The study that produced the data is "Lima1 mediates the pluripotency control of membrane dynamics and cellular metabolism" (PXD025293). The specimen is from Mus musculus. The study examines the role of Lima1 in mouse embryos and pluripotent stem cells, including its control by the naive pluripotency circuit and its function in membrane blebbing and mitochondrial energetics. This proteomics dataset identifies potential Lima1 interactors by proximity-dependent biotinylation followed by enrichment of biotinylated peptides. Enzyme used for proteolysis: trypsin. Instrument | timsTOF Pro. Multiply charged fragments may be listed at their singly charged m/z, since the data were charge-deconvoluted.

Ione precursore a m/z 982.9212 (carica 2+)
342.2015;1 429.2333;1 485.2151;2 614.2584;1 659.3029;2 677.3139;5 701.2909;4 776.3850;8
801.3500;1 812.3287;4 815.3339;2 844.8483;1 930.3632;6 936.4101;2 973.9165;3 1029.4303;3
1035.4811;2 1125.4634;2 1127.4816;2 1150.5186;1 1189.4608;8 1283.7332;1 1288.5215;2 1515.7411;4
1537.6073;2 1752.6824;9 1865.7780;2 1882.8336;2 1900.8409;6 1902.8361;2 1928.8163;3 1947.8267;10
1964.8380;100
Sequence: VLESTM[Oxidation]VC[Carbamidomethyl]VDNSEYM[Oxidation]R, 99%
Theoretical neutral mass: 1963.8326 Da; Cleavages seen: 12 of 15; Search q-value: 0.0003; Protein: 26S proteasome non-ATPase regulatory subunit 4 (Psmd4, O35226); Organism: Mus musculus
Peaks accounted for: 1964.84 [parent], 1752.68 [y14], 776.39 [b7], 1189.46 [y9], 930.36 [y7], 677.31 [b6], 812.33 [y13++], 701.29 [y5], 973.92 [parent-H2O++], 1029.43 [y8], 1125.46 [y9-CH4SO], 659.30 [b6-H2O], 815.33 [y6], 1035.48 [b9], 1865.78 [y15], 1288.52 [y10], 485.22 [y3], 936.41 [b8], 342.20 [b3], 429.23 [b4], 614.26 [y4], 1150.52 [b10]